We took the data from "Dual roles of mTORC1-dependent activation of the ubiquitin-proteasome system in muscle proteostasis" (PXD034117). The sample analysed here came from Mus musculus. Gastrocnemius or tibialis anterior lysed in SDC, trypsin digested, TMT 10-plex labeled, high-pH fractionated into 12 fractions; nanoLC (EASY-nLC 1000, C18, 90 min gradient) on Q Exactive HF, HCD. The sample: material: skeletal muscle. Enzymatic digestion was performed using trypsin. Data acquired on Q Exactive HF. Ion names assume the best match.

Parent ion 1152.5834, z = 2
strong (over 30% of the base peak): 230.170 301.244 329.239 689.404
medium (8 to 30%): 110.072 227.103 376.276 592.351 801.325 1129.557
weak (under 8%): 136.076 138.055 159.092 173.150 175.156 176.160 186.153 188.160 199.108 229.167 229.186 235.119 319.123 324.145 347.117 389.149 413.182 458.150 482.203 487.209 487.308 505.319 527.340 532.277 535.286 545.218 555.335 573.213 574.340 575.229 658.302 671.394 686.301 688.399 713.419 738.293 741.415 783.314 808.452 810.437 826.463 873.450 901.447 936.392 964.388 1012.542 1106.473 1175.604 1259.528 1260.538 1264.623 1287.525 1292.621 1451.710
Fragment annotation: 376.276 y1; 505.319 y2; 592.351 y3; 689.404 y4; 826.463 y5; 1012.542 y6; 1175.604 y7; 329.239 b1; 555.335 b3; 741.415 b4; 901.447 b5; 1129.557 b7; 1292.621 b8; 487.308 y2-H2O; 574.340 y3-H2O; 671.394 y4-H2O; 808.452 y5-H2O; 301.244 a1; 527.340 a3; 713.419 a4; 873.450 a5; 1264.623 a8; 199.108 internal PE-CO; 227.103 internal PE; 235.119 internal HP; 319.123 internal WC(+57.02)-CO; 324.145 internal WH; 347.117 internal WC(+57.02); 389.149 internal C(+57.02)LD; 413.182 internal PEW; 487.209 internal YWH; 573.213 internal PEWC(+57.02); 575.229 internal WC(+57.02)LD; 686.301 internal PEWC(+57.02)L; 801.325 internal PEWC(+57.02)LD; 110.072 immonium H; 136.076 immonium Y; 159.092 immonium W; 230.170 whole tag
Sequence: (+229.16)-VPEWC(+57.02)LDYWHPSEK(+229.16)
Estimated confidence: confident, 99%
Mods: a TMT 6/10/11-plex tag on the N-terminus, carbamidomethylation on C5 and a TMT 6/10/11-plex tag on K14
Molecular formula: C102[13C]8H156N22[15N]2O28S
Theoretical neutral mass: 2303.1451 Da
Precursor mass error: +3.1 ppm
Backbone bonds with an ion: 11 of 13
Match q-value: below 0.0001
Source protein: NADH dehydrogenase [ubiquinone] 1 beta subcomplex subunit 9 (Ndufb9, Q9CQJ8)
Position in protein: 99-112
Organism: Mus musculus
Stretches of unproven order: P2-E3, L6-D7